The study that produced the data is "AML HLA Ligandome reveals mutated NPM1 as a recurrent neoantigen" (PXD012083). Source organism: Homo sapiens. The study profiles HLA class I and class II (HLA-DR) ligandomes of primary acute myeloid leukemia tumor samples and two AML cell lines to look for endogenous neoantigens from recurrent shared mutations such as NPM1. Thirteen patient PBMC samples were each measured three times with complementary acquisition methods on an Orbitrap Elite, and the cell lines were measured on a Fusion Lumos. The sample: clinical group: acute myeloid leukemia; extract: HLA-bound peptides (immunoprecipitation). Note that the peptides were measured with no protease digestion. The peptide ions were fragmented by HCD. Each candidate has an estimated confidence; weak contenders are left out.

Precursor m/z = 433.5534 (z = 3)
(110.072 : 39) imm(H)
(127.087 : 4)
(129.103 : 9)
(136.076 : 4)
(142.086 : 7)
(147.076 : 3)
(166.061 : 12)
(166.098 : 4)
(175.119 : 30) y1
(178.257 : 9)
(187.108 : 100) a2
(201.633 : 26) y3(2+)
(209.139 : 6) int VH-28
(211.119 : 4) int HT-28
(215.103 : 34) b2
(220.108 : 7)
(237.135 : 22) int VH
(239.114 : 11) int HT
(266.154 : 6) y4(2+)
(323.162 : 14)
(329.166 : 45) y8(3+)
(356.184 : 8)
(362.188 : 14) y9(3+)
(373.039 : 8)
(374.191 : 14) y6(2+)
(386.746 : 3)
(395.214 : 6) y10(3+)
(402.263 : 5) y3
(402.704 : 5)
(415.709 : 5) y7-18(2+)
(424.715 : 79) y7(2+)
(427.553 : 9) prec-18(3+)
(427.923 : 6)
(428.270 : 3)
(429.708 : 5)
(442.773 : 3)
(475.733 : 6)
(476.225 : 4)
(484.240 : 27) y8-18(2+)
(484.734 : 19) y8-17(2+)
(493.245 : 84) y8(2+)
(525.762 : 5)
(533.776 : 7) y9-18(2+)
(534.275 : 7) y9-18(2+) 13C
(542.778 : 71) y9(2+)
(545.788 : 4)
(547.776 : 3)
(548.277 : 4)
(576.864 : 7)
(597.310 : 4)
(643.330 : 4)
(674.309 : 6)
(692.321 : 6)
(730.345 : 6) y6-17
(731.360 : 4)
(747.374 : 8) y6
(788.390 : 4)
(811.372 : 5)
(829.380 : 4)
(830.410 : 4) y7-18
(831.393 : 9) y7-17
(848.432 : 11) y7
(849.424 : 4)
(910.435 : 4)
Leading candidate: DVVHTSEEARR
Confidence: 99%
Competing matches: none
Modified residues: none; Calculated monoisotopic mass: 1297.6375 Da; Error: +0.7 ppm; Backbone bonds with an ion: 8 of 10